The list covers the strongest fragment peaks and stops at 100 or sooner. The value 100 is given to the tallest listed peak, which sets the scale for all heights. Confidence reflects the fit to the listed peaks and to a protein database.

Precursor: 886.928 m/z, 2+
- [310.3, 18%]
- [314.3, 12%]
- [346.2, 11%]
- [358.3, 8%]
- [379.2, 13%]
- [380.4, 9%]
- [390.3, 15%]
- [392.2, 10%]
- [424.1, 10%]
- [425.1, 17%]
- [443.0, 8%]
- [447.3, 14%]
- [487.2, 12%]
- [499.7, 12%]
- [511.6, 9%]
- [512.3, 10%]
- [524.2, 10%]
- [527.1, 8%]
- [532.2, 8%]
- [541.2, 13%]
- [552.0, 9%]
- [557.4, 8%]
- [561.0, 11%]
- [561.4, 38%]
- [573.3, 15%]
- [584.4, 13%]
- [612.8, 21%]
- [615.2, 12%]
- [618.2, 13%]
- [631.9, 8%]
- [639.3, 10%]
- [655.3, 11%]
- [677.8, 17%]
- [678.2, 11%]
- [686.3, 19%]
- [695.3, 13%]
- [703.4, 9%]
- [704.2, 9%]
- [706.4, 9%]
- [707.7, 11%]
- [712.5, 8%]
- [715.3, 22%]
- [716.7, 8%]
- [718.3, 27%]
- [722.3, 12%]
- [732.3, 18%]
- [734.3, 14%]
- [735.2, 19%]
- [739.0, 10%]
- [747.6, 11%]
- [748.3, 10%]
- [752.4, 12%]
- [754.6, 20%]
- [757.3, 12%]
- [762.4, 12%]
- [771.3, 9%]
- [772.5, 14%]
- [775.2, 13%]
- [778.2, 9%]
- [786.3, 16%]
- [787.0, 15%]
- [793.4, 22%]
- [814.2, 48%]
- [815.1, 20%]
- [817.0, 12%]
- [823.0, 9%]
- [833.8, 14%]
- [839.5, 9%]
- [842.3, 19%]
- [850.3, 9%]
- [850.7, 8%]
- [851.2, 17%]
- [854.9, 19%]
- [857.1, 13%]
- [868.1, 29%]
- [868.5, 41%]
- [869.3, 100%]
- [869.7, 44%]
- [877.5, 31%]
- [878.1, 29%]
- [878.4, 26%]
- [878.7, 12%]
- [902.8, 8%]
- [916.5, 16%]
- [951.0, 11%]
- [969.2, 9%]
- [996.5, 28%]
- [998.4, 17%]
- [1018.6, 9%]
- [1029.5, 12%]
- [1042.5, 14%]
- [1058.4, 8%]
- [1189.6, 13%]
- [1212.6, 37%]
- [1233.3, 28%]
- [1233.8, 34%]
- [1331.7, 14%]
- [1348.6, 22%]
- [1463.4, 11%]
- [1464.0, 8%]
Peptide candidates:
1) VTSHDSSTNGLINHYK 98%
Modified residues: none
Matched intensity: 18%
Cleavages seen: 6 of 15
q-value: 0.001
Protein: Glucose-6-phosphate isomerase (AB1Y20_002933, A0AB34JAH5)
Organism: Prymnesium parvum
Neutral mass: 1771.841 Da
Peak labels: 310.3 (y2), 425.1 (b4), 447.3 (y3), 512.3 (a5), 561.4 (y4), 686.3 (a7), 814.2 (b15^2+), 877.5 (prec-H2O^2+), 1212.6 (b12), 1233.8 (y11), 1348.6 (y12)

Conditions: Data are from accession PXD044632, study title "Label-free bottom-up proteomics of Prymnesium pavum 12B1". Sample: Prymnesium parvum. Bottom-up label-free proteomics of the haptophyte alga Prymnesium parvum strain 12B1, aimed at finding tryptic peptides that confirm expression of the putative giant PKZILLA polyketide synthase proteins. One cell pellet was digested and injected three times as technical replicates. The proteins underwent trypsin digestion. The instrument in this experiment was Orbitrap Fusion; ions were fragmented by CID. MS2 resolution: low (0.5 m/z tolerance).